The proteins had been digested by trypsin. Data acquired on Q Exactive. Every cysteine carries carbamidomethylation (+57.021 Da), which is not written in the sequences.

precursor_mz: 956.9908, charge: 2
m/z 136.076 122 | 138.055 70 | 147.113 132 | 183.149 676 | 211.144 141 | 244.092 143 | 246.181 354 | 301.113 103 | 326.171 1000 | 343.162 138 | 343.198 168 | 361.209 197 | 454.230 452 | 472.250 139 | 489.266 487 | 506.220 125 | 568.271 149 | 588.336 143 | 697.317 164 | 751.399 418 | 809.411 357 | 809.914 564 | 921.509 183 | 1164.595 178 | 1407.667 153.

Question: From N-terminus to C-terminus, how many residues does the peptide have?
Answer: The peptide has 17 residues.

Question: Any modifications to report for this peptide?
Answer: Yes (cyclisation to pyroglutamate on the N-terminus).

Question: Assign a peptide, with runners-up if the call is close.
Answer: (pyro)-QAIPLDQNEGIYVQDVK, almost certain, 99%

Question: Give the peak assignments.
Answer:
immonium Y	136.076
y1	147.113
int. IP-CO	183.149
int. IP	211.144
int. DQ	244.092
y2	246.181
int. NEG	301.113
int. PLD	326.171
int. VQD	343.162
y3-H2O	343.198
y3	361.209
int. PLDQ	454.230
y4	489.266
int. PLDQN	568.271
y5	588.336
int. PLDQNE	697.317
y6	751.399
y14²⁺	809.411
y14²⁺ iso1	809.914
y8	921.509
y10	1164.595
y12	1407.667

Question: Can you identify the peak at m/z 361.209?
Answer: The signal at m/z 361.209 corresponds to y3, namely the last 3 residues (DVK), charge 1+.

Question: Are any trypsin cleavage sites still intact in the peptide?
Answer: There are none.

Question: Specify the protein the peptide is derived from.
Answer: Major vault protein (Mvp, Q9EQK5), residues 378 to 394.